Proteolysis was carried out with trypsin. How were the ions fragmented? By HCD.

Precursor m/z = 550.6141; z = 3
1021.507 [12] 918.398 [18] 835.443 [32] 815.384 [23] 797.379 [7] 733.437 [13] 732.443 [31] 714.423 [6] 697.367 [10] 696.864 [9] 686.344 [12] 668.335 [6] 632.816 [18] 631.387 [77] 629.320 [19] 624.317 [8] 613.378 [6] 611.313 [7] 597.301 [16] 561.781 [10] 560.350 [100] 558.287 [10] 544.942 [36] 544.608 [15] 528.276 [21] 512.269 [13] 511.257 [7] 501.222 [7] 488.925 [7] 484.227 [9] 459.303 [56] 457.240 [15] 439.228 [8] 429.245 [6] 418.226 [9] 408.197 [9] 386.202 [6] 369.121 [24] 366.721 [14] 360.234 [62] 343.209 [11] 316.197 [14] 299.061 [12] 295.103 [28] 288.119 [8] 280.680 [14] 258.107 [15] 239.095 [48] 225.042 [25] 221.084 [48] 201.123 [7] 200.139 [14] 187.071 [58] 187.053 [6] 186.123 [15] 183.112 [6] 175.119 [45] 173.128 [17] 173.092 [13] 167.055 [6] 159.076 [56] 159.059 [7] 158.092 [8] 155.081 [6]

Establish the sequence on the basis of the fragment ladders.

Precursor (3+) at m/z 550.6141: neutral mass 1648.820 Da.

Reading from the C-terminal end, the y series starts at water plus a proton (19.018):
y1 175.119: +156.101 = R
y3 360.234: +185.115 = perhaps G + K (order unknown)
y4 459.303: +99.069 = V
y5 560.350: +101.047 = T
y6 631.387: +71.037 = A
y8 835.443: +204.056 = perhaps G + M(+15.99) (order unknown)
y(n) 1021.507: +186.064 = perhaps W, or A + D, or E + G (order unknown)
From the last y ion up to MH+: 628.32 = an unresolved gap

Starting from a proton (1.007), the b series reads from the N-terminus:
b(n) 187.071: +186.064 = perhaps W, or A + D, or E + G (order unknown)
b(n) 258.107: +71.036 = A
b(n) 386.202: +128.095 = K
b(n) 457.240: +71.038 = A
b(n) 528.276: +71.036 = A
b(n) 629.320: +101.044 = T
b(n) 686.344: +57.024 = G
b(n) 815.384: +129.040 = E
b(n) 918.398: +103.014 = C

b 918.398 plus y 631.387 differs from the neutral mass plus two protons by 101.05 = T

Reading, N- to C-terminus: {186.064}AKAATGECTATV{185.115}R (unresolved stretches are given as masses).

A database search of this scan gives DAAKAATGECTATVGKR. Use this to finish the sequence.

Gap 186.064 -> DA (186.064)
Gap 185.115 -> GK (185.116)
Calculated mass 1648.820 Da; observed 1648.820 Da.

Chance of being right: 99%
Peak identities: 155.081 is internal AT-H2O, 158.092 is y1-NH3, 159.076 is a2, 173.092 is internal AT, 173.128 is internal TV-CO, 175.119 is y1, 183.112 is internal TV-H2O, 186.123 is internal GK, 187.071 is b2, 200.139 is internal AK, 201.123 is internal TV, 258.107 is b3, 280.680 is y5++, 288.119 is internal TGE, 316.197 is y6++, 343.209 is y3-NH3, 360.234 is y3, 366.721 is y7++, 386.202 is b4, 408.197 is b9++, 418.226 is y8++, 429.245 is a5, 439.228 is b5-H2O, 457.240 is b5, 459.303 is y4, 501.222 is b11-H2O++, 511.257 is y10++, 512.269 is y16+++, 528.276 is b6, 544.608 is p-H2O+++, 544.942 is p-NH3+++, 560.350 is y5, 561.781 is y11++, 597.301 is y12++, 611.313 is b7-H2O, 613.378 is y6-H2O, 629.320 is b7, 631.387 is y6, 632.816 is y13++, 668.335 is b8-H2O, 686.344 is b8, 696.864 is y14++, 697.367 is y14++ isotope, 714.423 is y7-H2O, 797.379 is b9-H2O, 815.384 is b9, 835.443 is y8, 918.398 is b10, 1021.507 is y10